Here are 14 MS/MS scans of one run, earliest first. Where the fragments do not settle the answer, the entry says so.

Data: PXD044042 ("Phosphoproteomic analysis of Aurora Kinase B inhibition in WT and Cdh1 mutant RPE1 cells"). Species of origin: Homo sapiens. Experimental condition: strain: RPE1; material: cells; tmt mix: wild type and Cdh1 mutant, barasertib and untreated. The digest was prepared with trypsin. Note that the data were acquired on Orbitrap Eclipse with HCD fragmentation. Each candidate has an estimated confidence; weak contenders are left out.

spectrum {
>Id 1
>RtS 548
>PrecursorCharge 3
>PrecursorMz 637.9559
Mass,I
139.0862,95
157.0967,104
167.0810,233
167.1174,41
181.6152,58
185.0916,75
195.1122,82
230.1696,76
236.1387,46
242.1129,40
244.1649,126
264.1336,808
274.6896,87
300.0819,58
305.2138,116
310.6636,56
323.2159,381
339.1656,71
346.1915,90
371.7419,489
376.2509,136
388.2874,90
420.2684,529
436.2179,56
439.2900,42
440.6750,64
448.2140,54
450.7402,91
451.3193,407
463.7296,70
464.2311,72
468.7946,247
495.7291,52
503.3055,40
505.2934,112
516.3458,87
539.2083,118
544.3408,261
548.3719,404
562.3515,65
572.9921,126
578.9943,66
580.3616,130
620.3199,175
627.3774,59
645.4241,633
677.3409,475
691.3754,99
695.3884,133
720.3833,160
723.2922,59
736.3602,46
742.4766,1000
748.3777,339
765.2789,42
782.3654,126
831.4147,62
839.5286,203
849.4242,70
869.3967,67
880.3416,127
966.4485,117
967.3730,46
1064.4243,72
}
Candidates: unknown

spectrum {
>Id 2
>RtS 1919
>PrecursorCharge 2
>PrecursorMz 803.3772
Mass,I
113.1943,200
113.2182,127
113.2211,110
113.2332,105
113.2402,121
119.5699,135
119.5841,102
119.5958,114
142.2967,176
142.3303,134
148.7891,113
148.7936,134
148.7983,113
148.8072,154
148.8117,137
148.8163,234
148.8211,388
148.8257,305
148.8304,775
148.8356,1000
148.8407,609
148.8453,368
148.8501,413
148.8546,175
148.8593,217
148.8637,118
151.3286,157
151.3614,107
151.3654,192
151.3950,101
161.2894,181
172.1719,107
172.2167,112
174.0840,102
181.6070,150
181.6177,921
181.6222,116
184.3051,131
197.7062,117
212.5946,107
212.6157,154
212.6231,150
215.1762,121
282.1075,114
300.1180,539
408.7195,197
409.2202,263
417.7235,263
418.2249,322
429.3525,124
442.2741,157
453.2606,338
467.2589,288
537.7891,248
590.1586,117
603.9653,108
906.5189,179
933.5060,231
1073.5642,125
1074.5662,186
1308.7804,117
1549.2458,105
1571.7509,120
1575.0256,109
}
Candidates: not identified

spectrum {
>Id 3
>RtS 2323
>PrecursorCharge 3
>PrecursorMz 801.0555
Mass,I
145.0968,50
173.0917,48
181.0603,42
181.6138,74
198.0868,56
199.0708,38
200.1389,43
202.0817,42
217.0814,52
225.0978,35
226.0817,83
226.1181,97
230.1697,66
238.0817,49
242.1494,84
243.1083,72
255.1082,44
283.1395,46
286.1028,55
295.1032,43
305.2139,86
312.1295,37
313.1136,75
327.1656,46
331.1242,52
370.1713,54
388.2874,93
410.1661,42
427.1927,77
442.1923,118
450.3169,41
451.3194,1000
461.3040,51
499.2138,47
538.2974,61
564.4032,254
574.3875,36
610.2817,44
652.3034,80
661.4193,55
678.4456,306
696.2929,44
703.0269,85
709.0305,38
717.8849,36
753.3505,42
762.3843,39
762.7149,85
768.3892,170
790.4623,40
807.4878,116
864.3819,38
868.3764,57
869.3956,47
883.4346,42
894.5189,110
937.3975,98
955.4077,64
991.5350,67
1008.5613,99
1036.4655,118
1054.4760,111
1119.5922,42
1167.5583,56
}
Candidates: unassigned

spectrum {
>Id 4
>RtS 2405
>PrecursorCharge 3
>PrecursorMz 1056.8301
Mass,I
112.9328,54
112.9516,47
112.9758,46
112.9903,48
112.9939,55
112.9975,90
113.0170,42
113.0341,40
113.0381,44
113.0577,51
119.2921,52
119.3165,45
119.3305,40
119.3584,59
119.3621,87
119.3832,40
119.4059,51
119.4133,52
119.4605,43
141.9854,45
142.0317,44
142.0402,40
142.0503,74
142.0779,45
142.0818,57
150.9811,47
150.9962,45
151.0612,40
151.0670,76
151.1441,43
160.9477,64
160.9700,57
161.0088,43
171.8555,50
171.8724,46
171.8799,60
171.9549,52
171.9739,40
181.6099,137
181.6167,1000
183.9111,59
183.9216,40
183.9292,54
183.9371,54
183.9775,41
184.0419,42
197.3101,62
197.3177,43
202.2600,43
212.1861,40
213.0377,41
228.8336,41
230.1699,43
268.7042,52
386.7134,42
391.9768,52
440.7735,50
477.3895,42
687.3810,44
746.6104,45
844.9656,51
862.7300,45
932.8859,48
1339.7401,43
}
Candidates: unknown

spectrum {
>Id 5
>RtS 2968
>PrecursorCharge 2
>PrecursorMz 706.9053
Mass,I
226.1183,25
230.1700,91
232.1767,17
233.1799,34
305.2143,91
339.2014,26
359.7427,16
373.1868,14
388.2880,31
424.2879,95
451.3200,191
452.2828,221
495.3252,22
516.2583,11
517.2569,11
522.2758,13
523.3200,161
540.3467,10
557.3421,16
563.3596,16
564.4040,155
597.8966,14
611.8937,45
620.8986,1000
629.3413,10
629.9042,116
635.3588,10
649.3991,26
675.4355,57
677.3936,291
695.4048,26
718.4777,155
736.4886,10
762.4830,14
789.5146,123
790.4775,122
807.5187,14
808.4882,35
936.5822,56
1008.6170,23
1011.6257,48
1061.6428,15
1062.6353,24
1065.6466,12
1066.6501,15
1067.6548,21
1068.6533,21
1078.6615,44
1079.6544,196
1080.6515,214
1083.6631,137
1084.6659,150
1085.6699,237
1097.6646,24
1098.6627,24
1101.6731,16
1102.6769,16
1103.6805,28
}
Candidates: no confident match

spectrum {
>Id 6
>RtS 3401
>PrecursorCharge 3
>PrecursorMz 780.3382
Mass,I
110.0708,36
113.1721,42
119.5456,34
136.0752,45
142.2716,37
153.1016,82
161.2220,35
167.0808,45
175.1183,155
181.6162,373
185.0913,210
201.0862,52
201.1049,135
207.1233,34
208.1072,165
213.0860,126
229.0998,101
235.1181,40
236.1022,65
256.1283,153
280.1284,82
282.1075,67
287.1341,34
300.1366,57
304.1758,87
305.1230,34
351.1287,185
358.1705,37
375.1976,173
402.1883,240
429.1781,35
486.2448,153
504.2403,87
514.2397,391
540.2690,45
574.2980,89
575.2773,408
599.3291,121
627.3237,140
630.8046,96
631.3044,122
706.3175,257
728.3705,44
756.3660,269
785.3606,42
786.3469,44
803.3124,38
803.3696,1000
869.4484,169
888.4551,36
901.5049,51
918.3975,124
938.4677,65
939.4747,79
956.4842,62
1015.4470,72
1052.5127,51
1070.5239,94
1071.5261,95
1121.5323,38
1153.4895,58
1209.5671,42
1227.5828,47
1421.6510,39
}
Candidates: no confident match

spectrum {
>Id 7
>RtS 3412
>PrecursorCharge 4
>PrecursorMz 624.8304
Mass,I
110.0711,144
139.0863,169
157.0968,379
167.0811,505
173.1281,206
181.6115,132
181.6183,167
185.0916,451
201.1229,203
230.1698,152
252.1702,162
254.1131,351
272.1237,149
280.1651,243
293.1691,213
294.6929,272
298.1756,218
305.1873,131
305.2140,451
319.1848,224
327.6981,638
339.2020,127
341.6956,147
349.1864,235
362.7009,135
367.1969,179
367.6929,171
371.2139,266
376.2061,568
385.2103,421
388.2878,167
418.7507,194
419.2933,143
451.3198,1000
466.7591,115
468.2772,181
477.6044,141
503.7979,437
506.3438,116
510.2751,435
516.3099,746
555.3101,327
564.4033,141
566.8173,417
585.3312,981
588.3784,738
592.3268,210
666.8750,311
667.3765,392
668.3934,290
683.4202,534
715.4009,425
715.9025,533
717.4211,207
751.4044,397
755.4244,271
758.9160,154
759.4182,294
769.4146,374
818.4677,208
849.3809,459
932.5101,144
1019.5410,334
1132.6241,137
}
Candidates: unassigned

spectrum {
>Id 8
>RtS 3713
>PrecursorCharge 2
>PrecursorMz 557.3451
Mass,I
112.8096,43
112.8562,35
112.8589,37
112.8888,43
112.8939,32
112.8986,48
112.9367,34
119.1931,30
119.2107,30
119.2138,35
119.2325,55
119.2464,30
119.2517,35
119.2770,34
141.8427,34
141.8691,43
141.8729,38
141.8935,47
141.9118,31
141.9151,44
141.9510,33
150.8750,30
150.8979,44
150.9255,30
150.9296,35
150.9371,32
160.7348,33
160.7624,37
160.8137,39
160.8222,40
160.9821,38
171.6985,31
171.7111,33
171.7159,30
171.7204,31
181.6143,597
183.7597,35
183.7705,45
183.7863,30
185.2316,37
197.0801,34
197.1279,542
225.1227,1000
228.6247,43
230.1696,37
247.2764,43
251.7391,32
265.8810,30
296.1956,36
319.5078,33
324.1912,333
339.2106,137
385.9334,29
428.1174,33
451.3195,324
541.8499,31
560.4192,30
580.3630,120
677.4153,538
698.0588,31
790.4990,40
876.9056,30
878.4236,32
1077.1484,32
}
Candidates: no confident match

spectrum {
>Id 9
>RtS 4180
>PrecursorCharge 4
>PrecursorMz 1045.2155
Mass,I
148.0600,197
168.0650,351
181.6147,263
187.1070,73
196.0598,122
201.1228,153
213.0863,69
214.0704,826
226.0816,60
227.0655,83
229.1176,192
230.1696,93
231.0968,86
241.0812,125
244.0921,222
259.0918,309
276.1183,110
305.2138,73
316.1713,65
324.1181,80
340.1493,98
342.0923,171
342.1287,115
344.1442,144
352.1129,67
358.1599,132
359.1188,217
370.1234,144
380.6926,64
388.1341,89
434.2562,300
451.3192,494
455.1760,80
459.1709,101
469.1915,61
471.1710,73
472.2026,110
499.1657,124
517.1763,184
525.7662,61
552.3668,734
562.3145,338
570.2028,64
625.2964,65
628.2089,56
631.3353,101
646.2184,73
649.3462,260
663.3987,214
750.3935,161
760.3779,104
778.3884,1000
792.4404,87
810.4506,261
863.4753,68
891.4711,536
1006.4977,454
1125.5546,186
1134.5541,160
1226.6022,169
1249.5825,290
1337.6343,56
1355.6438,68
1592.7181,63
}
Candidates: not identified

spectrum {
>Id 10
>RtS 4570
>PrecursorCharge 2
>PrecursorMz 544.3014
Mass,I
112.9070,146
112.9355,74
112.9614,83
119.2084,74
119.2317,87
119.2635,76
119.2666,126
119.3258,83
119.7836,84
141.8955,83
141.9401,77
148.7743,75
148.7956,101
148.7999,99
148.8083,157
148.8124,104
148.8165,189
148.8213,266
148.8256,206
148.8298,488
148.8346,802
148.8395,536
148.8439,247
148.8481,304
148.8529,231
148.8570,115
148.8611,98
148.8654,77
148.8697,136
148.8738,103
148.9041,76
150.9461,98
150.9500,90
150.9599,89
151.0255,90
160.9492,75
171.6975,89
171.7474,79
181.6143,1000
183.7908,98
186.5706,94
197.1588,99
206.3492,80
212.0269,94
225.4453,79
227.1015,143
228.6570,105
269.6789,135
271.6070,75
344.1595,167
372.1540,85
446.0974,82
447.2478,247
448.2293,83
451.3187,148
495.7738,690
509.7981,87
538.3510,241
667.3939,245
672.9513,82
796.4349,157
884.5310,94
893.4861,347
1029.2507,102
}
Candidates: no confident match

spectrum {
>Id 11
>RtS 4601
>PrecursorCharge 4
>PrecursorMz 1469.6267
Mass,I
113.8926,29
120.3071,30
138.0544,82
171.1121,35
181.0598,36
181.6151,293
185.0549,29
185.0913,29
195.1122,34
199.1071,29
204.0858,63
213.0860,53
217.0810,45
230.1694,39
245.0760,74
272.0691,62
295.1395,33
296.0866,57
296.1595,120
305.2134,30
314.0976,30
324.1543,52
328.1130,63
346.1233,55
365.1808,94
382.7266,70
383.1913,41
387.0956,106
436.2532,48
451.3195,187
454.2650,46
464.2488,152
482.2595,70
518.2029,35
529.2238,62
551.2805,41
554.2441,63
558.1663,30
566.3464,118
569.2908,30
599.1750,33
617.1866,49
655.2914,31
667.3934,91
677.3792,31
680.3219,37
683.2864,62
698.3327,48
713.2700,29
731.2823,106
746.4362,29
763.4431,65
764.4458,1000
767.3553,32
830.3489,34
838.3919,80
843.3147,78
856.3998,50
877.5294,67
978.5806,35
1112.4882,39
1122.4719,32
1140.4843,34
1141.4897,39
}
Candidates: not identified

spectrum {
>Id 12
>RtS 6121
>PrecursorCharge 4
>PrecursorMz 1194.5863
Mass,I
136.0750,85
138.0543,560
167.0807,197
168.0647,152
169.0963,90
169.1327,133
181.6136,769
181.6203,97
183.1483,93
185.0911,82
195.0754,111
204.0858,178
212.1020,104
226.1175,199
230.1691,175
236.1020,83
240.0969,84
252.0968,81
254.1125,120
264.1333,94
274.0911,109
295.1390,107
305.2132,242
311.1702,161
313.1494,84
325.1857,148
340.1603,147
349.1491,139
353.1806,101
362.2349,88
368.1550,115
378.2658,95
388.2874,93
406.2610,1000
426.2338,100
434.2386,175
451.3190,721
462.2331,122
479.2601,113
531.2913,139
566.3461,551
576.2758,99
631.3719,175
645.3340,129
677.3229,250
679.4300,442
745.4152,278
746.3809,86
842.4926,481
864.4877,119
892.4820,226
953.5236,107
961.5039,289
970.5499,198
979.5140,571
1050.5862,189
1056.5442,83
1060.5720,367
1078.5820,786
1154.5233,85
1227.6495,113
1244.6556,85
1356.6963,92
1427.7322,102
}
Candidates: no confident match

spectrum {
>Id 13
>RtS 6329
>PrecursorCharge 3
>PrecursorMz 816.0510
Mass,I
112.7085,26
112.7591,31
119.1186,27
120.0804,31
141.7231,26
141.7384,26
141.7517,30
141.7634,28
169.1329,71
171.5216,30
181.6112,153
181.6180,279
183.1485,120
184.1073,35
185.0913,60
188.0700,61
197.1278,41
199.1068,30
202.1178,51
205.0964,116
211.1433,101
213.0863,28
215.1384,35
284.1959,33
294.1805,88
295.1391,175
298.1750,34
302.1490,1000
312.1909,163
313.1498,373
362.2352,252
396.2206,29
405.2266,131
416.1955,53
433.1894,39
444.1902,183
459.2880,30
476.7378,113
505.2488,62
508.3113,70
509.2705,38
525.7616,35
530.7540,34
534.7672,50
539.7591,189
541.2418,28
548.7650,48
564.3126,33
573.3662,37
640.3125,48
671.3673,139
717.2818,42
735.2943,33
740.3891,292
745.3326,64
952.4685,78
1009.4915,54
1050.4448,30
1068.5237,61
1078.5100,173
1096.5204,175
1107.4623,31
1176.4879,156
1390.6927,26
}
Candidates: no reliable match

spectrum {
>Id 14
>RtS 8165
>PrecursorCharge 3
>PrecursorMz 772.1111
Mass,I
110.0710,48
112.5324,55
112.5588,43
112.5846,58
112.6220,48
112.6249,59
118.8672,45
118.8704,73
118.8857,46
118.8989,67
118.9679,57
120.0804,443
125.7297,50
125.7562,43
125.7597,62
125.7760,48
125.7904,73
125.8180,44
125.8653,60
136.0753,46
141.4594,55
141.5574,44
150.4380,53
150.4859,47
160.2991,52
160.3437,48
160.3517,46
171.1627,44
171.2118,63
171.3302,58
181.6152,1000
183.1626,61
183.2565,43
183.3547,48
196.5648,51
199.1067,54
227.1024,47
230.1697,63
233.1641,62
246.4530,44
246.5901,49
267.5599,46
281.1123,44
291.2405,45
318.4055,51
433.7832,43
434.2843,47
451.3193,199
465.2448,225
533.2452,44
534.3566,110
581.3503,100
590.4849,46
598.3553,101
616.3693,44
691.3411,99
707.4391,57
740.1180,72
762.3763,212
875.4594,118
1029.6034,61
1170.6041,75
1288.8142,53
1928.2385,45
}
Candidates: no reliable match